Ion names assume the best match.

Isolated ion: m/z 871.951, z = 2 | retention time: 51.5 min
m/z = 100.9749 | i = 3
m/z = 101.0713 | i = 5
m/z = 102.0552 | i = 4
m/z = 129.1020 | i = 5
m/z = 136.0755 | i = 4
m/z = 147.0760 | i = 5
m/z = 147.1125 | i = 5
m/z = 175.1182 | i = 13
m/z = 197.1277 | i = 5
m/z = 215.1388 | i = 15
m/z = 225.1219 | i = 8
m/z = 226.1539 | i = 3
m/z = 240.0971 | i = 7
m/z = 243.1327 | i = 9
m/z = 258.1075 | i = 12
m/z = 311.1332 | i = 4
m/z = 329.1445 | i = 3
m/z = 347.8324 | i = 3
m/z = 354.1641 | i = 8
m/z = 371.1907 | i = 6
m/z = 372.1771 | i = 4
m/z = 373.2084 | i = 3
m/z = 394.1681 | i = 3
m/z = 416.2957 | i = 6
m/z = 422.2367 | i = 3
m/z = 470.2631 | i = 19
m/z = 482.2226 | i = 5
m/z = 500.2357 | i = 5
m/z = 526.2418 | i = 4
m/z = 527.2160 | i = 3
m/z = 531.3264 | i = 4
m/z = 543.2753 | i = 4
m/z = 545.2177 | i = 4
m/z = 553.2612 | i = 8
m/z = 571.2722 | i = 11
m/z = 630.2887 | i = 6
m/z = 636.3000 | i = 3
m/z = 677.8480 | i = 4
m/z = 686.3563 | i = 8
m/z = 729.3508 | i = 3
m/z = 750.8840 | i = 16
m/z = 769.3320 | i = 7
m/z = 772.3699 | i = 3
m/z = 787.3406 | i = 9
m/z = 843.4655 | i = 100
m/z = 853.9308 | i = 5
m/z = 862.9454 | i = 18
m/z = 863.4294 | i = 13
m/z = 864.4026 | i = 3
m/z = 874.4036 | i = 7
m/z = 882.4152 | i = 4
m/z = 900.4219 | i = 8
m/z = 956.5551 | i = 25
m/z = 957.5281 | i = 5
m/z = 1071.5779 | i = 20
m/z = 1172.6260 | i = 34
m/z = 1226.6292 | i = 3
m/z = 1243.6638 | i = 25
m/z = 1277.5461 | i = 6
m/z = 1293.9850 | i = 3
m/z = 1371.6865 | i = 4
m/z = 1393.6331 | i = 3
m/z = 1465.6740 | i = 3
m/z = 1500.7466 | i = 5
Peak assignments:
| m/z | ion |
|---|---|
| 843.4655 | y7 |
| 1172.6260 | y10 |
| 956.5551 | y8 |
| 1243.6638 | y11 |
| 1071.5779 | y9 |
| 470.2631 | y8-NH3++ |
| 862.9454 | precursor-H2O++ |
| 750.8840 | y13++ |
| 215.1388 | a2 |
| 175.1182 | y1 |
| 863.4294 | precursor-NH3++ |
| 258.1075 | int. EQ |
| 571.2722 | b5 |
| 243.1327 | b2 |
| 787.3406 | b7 |
| 553.2612 | b5-H2O |
| 354.1641 | b3-H2O |
| 686.3563 | y12++ |
| 225.1219 | b2-H2O |
| 900.4219 | b8 |
| 240.0971 | int. EQ-H2O |
| 769.3320 | b7-H2O |
| 371.1907 | int. IEQ |
| 416.2957 | y3 |
| 482.2226 | b4-H2O |
| 101.0713 | Imm-Q |
| 500.2357 | b4 |
| 1500.7466 | y13 |
| 677.8480 | y12-NH3++ |
| 882.4152 | b8-H2O |
| 372.1771 | b3 |
| 311.1332 | int. EQA-H2O |
| 543.2753 | a5 |
| 102.0552 | a1 |
| 531.3264 | y4 |
| 1226.6292 | y11-NH3 |
| 422.2367 | y7++ |
| 329.1445 | int. EQA |
First choice: EIEQATDIPSQDLKR
Confidence: 99%
Formula: C73H123N21O28
Calculated mass: 1741.8846 Da
Intensity explained: 82%
Protein's organism: Marchantia polymorpha
Neutral mass: 1741.887 Da

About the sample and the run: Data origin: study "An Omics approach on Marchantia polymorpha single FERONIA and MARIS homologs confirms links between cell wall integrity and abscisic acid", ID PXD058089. The biological material was derived from Marchantia polymorpha. Protease used: trypsin. How were the spectra acquired? On Q Exactive Plus, using HCD.